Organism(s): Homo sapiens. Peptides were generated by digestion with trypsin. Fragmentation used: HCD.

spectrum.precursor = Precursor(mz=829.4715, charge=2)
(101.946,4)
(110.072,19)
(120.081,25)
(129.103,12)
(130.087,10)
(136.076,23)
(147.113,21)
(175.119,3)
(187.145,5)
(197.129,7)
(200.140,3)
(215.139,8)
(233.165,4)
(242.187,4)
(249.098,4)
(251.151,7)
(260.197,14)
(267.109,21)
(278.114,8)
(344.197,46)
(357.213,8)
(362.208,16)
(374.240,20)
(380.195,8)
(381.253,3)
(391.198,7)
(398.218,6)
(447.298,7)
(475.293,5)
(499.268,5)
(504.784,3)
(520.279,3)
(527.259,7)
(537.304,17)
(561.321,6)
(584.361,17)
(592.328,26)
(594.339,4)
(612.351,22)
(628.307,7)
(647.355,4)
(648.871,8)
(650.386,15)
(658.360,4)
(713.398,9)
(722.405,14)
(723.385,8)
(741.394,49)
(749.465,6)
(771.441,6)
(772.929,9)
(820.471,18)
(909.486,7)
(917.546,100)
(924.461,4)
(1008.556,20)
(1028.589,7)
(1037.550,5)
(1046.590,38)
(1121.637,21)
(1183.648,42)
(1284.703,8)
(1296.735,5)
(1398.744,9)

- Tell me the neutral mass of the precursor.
  1656.928 Da, from (m/z − 1.00728) × 2.

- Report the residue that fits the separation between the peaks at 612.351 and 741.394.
  Observed difference: 129.043. Matching residue: glutamate (E). Residue mass: 129.043.

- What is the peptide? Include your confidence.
  LTFLHEPAVLYNLK
Conf.: secure, 99%
Lower-ranked matches: none close

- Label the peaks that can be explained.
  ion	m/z
y1	147.113
y2	260.197
y3	374.240
y4	537.304
y5	650.386
y8	917.546
y9	1046.590
y10	1183.648
y10²⁺	592.328
y11	1296.735
y11²⁺	648.871
y12²⁺	722.405
y13²⁺	772.929
b2	215.139
b3	362.208
b4	475.293
b5	612.351
b6	741.394
b8	909.486
b9	1008.556
b9²⁺	504.784
b10	1121.637
b10²⁺	561.321
b11	1284.703
b12	1398.744
y1-H2O	129.103
y1-NH3	130.087
y2-H2O	242.187
y3-NH3	357.213
y4-NH3	520.279
y9-H2O	1028.589
y12-H2O²⁺	713.398
b2-H2O	197.129
b3-H2O	344.197
b5-H2O	594.339
b6-H2O	723.385
a2	187.145
a4	447.298
a5	584.361
precursor-H2O²⁺	820.471
int. HE-H2O	249.098
int. LH	251.151
int. HE	267.109
int. YN	278.114
int. LHE	380.195
int. PAVL	381.253
int. LYN	391.198
int. FLH	398.218
int. TFLH	499.268
int. FLHE	527.259
int. PAVLYN	658.360
Imm-H	110.072
Imm-F	120.081
Imm-Y	136.076